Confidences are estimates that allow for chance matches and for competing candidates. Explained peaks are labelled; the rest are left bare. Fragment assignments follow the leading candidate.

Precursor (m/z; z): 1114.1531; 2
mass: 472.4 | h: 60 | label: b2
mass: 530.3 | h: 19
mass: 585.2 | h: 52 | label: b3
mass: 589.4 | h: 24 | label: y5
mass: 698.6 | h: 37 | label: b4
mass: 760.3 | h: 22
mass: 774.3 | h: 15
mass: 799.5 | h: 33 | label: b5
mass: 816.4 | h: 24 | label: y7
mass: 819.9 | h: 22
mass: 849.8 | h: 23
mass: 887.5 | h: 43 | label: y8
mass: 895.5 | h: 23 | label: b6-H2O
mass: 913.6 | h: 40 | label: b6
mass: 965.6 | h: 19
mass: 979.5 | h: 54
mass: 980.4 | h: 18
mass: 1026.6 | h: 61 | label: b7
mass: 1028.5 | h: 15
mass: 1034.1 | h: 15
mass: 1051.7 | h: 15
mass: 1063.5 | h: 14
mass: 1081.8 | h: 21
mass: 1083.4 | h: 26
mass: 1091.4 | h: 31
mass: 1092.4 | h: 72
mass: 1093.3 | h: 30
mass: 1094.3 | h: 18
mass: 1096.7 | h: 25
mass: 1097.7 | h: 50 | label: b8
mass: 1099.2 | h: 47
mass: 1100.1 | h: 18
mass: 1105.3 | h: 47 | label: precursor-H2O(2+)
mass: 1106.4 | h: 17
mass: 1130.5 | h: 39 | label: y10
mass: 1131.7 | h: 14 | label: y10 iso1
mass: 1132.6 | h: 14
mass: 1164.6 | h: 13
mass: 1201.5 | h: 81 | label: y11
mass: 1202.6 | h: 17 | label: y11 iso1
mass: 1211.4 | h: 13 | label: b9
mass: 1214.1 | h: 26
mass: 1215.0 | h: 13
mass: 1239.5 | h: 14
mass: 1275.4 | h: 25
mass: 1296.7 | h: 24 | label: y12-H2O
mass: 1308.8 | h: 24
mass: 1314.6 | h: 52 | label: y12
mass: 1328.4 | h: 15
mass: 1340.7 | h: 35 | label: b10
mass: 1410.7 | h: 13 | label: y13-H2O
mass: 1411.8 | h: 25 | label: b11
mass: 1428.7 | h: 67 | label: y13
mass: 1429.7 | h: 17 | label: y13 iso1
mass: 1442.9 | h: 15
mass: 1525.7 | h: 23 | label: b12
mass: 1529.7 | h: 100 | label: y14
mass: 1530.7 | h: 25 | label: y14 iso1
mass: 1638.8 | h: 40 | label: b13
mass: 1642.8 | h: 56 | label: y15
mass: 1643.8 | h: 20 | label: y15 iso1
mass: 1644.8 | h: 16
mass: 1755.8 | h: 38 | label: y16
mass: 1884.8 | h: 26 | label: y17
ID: (+229.16)-LEILTNLANEANISTLLR
Match probability: 0.99
Modified residues: a TMT 6/10/11-plex tag on the N-terminus
Molecular formula: C95[13C]4H172N25[15N]O31
Monoisotopic mass: 2226.2786 Da
Precursor error: +5.8 ppm
Explained intensity: 63%
Backbone bonds with an ion: 13 of 17
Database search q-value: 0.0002
Measured neutral mass: 2226.292 Da
Order not shown by the fragments: S14-R18

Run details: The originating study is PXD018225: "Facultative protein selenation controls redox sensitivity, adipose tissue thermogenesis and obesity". organism=Mus musculus. The sample was digested using trypsin. Data were collected with CID fragmentation on LTQ Orbitrap Velos. The fragment scans are low resolution (about ±0.5 m/z).